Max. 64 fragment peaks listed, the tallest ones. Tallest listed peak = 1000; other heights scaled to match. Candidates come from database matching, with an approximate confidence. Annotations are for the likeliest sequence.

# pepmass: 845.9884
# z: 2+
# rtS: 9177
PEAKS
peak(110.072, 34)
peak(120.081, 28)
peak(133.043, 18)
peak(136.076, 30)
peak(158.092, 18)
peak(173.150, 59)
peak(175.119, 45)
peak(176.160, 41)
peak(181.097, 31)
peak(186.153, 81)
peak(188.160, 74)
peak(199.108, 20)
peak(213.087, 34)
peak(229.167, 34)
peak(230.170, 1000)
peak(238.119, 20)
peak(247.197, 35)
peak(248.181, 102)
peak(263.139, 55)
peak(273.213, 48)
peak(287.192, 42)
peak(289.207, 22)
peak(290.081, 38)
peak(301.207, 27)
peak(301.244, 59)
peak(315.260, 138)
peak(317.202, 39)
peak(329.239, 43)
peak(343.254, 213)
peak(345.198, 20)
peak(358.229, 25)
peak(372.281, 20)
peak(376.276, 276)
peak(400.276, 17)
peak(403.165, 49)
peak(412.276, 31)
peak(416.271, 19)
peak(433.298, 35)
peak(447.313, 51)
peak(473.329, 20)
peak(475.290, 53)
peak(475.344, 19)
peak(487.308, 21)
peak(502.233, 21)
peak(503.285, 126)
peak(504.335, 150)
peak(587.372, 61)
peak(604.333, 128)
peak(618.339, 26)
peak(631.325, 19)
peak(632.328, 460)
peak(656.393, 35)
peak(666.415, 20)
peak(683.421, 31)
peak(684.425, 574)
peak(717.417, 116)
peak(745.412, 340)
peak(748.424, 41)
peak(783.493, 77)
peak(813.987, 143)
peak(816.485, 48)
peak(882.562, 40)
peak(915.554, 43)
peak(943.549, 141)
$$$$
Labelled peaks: y1 376.276, y2 447.313, y3 504.335, y5 748.424, b1 343.254, b2 503.285, b3 632.328, b4 745.412, b6 943.549, y3-NH3 487.308, y4-CH4SO 587.372, y5-CH4SO 684.425, y6-CH4SO 783.493, y7-CH4SO 882.562, a1 315.260, a2 475.290, a3 604.333, a4 717.417, a6 915.554, prec-CH4SO^2+ 813.987, internal C[Carbamidomethyl]EI 403.165, internal C[Carbamidomethyl]EIV 502.233, imm. C(cam) 133.043, cleaved tag 230.170
Call: [TMT6plex]-LC[Carbamidomethyl]EIVVPM[Oxidation]GAK[TMT6plex]
Assignment confidence: confident, 99%
Explained intensity: 75% | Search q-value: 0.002 | Measured neutral mass: 1689.962 Da | Residues the ladder does not order: P7-M8

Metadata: Derived from Emiliania huxleyi. The digestion used trypsin. These are HCD spectra acquired on Q Exactive HF.